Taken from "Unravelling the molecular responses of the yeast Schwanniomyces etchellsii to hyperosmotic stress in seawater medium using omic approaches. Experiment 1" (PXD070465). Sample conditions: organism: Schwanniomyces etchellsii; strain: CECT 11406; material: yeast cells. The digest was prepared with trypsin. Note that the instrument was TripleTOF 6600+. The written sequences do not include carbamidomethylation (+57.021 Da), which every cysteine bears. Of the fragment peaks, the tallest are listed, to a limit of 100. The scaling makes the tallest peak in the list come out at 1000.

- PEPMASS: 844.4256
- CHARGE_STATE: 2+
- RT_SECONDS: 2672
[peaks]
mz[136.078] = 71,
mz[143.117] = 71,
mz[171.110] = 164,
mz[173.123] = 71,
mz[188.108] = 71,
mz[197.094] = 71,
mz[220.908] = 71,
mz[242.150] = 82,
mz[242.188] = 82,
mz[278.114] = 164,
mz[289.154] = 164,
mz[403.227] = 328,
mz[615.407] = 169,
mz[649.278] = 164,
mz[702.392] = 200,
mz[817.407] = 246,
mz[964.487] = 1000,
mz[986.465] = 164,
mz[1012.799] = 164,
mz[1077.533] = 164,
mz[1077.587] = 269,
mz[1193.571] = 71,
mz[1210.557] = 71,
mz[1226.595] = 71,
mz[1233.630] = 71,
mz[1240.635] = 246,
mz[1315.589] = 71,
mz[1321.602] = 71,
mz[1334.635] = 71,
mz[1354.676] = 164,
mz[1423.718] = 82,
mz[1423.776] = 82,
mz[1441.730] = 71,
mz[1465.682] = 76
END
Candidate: GIYNYLFDWIVER
Match probability: 0.99
Modifications: none
Molecular formula: C82H114N18O21
Precursor mass error: -2.3 ppm
Share of listed intensity explained: 60%
Backbone bonds with an ion: 8 of 12
Neutral mass: 1686.837 Da
Order not shown by the fragments: G1-I2, W9-I10, V11-R13
Peak annotations: 136.078 is Imm-Y | 143.117 is a2 | 171.110 is b2 | 278.114 is int YN | 403.227 is y3 | 702.392 is y5 | 817.407 is y6 | 964.487 is y7 | 986.465 is b8 | 1077.587 is y8 | 1240.635 is y9 | 1354.676 is y10